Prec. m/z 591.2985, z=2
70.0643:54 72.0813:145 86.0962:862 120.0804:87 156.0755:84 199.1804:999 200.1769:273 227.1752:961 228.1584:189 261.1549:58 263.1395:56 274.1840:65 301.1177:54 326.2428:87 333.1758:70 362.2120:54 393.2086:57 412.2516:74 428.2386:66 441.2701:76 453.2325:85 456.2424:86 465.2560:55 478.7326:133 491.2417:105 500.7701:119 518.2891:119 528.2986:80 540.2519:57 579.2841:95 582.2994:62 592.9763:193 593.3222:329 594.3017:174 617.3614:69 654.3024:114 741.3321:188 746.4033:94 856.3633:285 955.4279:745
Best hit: IIVDSYGGMAR
Confidence in the match: very strong
Mods: none | Molecular formula: C51H84N14O16S | Calculated monoisotopic mass: 1180.5910 Da | Share of listed intensity explained: 62% | Bond coverage: 5 of 10 | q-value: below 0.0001 | Source protein: S-adenosylmethionine synthase (metK, Q88D60) | Location: 248-258 | Stretches of unproven order: G7-R11
Identified fragments: Imm-V = 72.0813, Imm-L/I = 86.0962, a2 = 199.1804, b2 = 227.1752, b3 = 326.2428, b4 = 441.2701, y5 = 491.2417, b5 = 528.2986, p-18^2 = 582.2994, y6 = 654.3024, y7 = 741.3321, y8 = 856.3633, y9 = 955.4279

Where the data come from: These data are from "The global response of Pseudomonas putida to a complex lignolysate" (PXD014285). In terms of species, the sample is from Pseudomonas putida KT2440. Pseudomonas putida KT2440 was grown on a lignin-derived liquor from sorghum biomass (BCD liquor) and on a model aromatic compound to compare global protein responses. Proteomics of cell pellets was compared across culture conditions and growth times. Sample details: strain: KT2440; material: cell pellet; time: 10 hours. The proteins underwent trypsin digestion. Mass spectrometer used: 6550 iFunnel Q-TOF LC/MS.